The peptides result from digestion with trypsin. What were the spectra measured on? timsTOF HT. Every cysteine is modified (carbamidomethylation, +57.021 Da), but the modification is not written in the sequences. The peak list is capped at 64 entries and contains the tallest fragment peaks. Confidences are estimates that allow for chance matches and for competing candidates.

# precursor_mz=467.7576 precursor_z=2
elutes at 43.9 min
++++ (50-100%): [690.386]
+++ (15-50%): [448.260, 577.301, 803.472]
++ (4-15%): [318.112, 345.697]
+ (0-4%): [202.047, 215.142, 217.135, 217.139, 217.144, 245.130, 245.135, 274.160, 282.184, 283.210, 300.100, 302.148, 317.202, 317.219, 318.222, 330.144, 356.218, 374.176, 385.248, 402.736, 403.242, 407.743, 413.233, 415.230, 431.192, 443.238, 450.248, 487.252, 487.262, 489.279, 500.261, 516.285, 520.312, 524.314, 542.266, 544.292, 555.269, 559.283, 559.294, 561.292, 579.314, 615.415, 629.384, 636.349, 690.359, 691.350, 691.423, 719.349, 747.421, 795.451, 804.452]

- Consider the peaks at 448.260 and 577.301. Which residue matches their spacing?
  The two peaks differ by 129.041; this matches glutamate (E), residue mass 129.043.

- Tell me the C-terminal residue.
  K, lysine.

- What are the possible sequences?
  MIIEMGLK
How sure: very high, 99%
Runners-up: none

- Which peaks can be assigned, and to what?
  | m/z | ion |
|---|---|
| 317.219 | y3 |
| 448.260 | y4 |
| 577.301 | y5 |
| 690.386 | y6 |
| 345.697 | y6^2+ |
| 803.472 | y7 |
| 245.130 | b2 |
| 487.262 | b4 |
| 559.294 | y5-18 |
| 217.135 | a2 |
| 300.100 | internal EMG-18 |
| 318.112 | internal EMG |
| 356.218 | internal IIE |
| 374.176 | internal IEM |

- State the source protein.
  Crotonobetainyl-CoA reductase (NEF87_001191, A0ABY6HN16), residues 427 to 434.

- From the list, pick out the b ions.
  b2 and b4.

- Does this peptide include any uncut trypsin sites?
  No.

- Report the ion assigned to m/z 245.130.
  m/z 245.130: b2, the first 2 residues (MI), charge 1+.